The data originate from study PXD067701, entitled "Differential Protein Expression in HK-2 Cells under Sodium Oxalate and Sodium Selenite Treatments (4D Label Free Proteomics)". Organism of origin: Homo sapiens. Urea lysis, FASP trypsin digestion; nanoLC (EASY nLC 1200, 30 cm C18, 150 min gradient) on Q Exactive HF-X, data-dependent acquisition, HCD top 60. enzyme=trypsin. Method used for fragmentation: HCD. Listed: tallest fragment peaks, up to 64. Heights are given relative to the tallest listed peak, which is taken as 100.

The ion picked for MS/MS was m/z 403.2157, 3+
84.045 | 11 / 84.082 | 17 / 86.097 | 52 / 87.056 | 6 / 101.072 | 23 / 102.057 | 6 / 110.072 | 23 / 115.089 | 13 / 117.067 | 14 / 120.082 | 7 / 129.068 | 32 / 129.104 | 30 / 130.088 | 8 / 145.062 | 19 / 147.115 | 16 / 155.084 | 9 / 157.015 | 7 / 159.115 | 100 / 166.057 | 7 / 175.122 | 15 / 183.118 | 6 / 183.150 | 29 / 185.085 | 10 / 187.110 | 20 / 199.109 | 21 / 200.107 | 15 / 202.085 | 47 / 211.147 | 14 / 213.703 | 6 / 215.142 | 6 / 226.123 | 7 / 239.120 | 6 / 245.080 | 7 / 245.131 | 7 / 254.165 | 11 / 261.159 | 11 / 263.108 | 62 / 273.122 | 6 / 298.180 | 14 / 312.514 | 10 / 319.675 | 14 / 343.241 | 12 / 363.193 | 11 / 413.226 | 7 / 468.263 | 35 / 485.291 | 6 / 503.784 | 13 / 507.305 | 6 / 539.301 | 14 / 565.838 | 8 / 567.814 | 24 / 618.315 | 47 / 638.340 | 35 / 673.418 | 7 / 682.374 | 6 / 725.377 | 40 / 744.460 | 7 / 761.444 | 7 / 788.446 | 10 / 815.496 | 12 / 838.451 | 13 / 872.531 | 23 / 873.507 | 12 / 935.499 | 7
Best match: SGGAPLSPQTHR [99%]
Elemental formula: C50H82N18O17
Calculated mass: 1206.6105 Da
Error: +12.2 ppm
Intensity explained: 37%
Cleavages seen: 8 of 11
Protein's organism: Homo sapiens
Measured neutral mass: 1206.625 Da
Cleavage: one end was not made by the enzyme
Order taken from the database: S1-G2, P8-Q9, T10-H11
Matched peaks: L/I immonium at 86.097; b3 at 202.085; y6 at 725.377; y8++ at 468.263; y5 at 638.340; Q immonium at 101.072; H immonium at 110.072; b2 at 145.062; y1 at 175.122; a2 at 117.067; y5++ at 319.675; internal PLS at 298.180; y9++ at 503.784; y7 at 838.451; Q-NH3 immonium at 84.045; y6++ at 363.193; y8 at 935.499; y3 at 413.226; internal GAP at 226.123; b4 at 273.122